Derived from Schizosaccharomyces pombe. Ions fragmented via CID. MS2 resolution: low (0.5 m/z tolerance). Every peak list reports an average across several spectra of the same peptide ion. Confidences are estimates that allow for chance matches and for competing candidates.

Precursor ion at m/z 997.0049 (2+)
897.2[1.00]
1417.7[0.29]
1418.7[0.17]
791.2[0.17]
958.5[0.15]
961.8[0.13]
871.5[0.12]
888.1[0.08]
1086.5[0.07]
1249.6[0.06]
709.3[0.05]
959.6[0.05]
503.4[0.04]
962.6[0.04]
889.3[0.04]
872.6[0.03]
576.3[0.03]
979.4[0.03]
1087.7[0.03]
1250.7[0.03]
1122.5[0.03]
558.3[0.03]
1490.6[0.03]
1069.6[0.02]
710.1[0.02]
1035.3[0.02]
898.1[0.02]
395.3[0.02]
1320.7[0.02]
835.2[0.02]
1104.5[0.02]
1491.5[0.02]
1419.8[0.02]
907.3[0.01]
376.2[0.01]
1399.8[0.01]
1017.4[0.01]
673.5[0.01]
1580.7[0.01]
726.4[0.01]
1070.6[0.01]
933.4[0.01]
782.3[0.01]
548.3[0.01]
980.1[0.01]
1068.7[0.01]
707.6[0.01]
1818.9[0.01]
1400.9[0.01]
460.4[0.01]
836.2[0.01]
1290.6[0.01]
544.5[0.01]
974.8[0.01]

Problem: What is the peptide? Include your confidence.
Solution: SLPDYPAYQSPTGINTLR [0.99]

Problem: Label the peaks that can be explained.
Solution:
y4 503.4
y8 871.5
y9 958.5
y10 1086.5
y11 1249.6
y13 1417.7
y13++ 709.3
y14++ 791.2
y16++ 897.2
b5 576.3
b9 1035.3
b10 1122.5
b14 1490.6
b17 1818.9
y10-NH3 1069.6
y16-H2O++ 888.1
b5-H2O 558.3
b9-H2O 1017.4
b10-H2O 1104.5
y8 M+1 872.6
y9 M+1 959.6
y10-NH3 M+1 1070.6
y10 M+1 1087.7
y11 M+1 1250.7
y13 M+1 1418.7
b14 M+1 1491.5

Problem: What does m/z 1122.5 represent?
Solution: m/z 1122.5 is identified as b10, representing the first 10 residues (SLPDYPAYQS), charge 1+.

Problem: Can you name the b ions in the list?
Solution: b5, b9, b10, b14 and b17.

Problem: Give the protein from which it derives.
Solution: GTPase-activating protein gyp2 (gyp2, O94711), residues 268 to 285.